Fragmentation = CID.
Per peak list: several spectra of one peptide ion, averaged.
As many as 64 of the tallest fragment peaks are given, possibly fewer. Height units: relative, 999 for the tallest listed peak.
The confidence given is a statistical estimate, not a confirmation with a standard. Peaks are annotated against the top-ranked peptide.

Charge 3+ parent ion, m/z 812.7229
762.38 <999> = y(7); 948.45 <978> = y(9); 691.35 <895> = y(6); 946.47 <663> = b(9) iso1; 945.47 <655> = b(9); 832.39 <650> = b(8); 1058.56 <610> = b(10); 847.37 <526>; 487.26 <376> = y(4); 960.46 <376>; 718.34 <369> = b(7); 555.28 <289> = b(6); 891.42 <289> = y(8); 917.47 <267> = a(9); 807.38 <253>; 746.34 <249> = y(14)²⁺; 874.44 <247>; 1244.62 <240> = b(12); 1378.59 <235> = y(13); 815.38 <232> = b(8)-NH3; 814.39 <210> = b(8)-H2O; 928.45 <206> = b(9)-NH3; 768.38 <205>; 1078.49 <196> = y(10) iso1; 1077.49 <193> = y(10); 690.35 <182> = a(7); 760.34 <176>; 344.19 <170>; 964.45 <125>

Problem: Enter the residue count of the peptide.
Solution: A total of 23 residues.

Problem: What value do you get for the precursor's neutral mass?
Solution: 2435.147 Da, where the mass equals 3 times (m/z − 1.00728).

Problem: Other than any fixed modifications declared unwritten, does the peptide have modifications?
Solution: Modifications to report: none.

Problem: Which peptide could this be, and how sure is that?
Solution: APAAIMYNILGEDEGEAGFFLAH [0.99]

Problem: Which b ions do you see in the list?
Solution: b6, b7, b8, b9, b10 and b12.